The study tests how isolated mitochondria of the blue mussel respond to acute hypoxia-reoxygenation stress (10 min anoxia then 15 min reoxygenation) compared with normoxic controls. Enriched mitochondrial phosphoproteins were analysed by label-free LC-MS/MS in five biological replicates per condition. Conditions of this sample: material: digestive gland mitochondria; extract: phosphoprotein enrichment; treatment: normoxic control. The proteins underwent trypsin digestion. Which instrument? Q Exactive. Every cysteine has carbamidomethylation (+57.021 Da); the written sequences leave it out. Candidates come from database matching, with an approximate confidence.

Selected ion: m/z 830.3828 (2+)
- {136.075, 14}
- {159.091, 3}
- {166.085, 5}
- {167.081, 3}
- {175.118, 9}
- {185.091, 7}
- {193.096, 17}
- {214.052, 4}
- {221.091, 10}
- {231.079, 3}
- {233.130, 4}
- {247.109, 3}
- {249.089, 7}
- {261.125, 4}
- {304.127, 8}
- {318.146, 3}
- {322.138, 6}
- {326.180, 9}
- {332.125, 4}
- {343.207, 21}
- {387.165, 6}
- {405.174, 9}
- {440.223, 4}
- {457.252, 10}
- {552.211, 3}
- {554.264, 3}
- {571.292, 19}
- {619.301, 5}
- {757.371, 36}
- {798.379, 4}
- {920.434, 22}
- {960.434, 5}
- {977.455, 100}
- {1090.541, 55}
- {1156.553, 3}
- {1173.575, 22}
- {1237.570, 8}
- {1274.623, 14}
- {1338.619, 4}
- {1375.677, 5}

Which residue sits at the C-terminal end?
Arginine (R)

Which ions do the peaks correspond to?
y1 +R	175.12
y3 +PA	343.21
y4 +N	457.25
y5 +N	571.29
y6 +W	757.37
y7 +Y	920.43
y8 +G	977.46
y9 +L	1090.54
y10 +M[Oxidation]	1237.57
y11 +T	1338.62
b2 +GY	221.09
b3 +T	322.14
y3-NH3	326.18
y4-NH3	440.22
y5-NH3	554.26
y8-NH3	960.43
y10-CH4SO	1173.58
y11-CH4SO	1274.62
y12-CH4SO	1375.68
b3-H2O	304.13
b4-H2O	405.17
b5-H2O	552.21
a2	193.10
precursor-CH4SO 2+	798.38
internal-TM[Oxidation]-H2O	231.08
internal-M[Oxidation]L-CO	233.13
internal-TM[Oxidation]	249.09
internal-M[Oxidation]L	261.13
internal-M[Oxidation]LG	318.15
imm Y	136.08
imm W	159.09

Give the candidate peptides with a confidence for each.
  GYTTM[Oxidation]LGYWNNPAR (prob. 0.99)

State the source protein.
Medium-chain acyl-CoA ligase ACSF2, mitochondrial (MEDL_16277, A0A8S3R3R6), residues 1111 to 1124; the same sequence is also encoded elsewhere (other genes: 1).

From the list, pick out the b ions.
b2 and b3.